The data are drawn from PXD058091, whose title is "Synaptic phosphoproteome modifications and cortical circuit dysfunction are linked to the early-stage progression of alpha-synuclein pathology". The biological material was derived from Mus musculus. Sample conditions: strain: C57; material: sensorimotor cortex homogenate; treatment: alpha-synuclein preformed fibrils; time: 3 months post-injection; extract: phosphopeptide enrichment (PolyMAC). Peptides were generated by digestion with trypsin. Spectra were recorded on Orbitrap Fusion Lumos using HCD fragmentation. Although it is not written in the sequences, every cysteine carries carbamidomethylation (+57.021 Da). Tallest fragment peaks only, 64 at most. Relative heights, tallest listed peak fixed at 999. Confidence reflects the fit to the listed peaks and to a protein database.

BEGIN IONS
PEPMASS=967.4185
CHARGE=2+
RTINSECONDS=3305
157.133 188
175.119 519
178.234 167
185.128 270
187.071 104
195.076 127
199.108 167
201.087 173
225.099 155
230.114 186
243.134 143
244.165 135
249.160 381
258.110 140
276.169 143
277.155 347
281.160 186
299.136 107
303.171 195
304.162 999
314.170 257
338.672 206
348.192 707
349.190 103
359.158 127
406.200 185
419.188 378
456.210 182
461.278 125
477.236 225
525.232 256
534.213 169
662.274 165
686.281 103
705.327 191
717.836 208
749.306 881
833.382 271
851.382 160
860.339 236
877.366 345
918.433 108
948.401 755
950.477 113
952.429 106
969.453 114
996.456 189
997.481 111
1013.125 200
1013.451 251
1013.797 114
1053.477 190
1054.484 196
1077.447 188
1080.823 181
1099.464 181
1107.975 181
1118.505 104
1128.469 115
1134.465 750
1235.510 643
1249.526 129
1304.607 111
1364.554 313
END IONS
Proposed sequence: GVSPTQETGEAQSQDDER (99%)
Monoisotopic mass: 1932.8297 Da; Matched intensity: 47%; Bonds covered: 12 of 17; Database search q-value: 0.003; Organism: Mus musculus; Residues whose order the peaks leave open: G1-Q6
Annotation:
304.162  y2
749.306  y6
948.401  y8
1134.465  y10
1235.510  y11
175.119  y1
419.188  y3
877.366  y7
1364.554  y12
860.339  y7-17
1077.447  y9
230.114  int. TQ
456.210  int. PTQE
201.087  int. EA
534.213  y4
199.108  int. PT
662.274  y5
258.110  int. QE
359.158  int. TQE
187.071  int. GE